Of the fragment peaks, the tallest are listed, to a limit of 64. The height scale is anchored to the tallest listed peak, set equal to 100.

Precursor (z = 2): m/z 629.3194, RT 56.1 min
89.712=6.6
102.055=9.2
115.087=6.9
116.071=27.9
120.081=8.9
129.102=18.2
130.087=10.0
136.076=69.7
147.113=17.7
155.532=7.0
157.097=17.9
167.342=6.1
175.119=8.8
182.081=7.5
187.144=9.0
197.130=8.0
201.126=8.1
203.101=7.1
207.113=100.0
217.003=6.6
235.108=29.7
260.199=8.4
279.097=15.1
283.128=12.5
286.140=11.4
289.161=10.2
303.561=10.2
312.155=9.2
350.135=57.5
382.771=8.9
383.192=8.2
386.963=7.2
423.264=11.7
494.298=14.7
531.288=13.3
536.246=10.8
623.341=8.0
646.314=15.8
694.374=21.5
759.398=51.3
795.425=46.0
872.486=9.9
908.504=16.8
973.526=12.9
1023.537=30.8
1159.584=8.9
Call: AYDLTAEAYLK (confidence 0.99)
PTMs: none; Bonds covered: 9 of 10; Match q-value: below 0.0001; Source protein: Vacuolar protein sorting 13 homolog C (VPS13C, E1BPX1); Protein's organism: Bos taurus; Order not fixed by the main ion series: A1-Y2
Peak identities: 147.113: y1, 260.199: y2, 423.264: y3, 494.298: y4, 623.341: y5, 694.374: y6, 795.425: y7, 908.504: y8, 1023.537: y9, 235.108: b2, 350.135: b3, 129.102: y1-H2O, 130.087: y1-NH3, 207.113: a2, 279.097: int(YD), 102.055: immonium E, 136.076: immonium Y

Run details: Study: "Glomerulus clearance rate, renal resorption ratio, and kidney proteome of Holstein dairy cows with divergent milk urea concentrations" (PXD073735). The analysed material came from Bos taurus. Sample details: strain: German Holstein; material: kidney cortex and medulla; medium: total mixed ration, 15% crude protein. Peptides were produced with trypsin as the protease. The instrument was Q Exactive HF.